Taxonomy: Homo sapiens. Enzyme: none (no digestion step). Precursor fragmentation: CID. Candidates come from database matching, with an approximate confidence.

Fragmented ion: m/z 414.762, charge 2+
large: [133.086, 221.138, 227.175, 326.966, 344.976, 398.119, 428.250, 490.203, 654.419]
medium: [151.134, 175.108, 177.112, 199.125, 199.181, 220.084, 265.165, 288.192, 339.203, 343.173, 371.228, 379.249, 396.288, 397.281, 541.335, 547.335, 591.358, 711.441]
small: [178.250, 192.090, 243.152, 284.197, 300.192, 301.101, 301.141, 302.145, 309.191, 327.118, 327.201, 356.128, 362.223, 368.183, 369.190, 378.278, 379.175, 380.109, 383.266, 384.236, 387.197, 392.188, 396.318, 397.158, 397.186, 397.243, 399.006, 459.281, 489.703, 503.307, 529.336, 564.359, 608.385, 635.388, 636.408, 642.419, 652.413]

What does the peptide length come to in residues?
9 residues in total.

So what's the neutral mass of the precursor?
827.509 Da [(m/z − 1.00728) × 2].

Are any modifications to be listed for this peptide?
The answer is no.

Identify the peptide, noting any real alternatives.
1) SVLGALIGV [firm, 98%]

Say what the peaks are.
175.108 is y2, 284.197 is internal-LIG, 288.192 is y3, 300.192 is b3, 339.203 is b4-H2O, 383.266 is y4-H2O, 428.250 is b5, 529.336 is y6, 541.335 is b6, 636.408 is b7-H2O, 642.419 is y7, 654.419 is b7, 711.441 is b8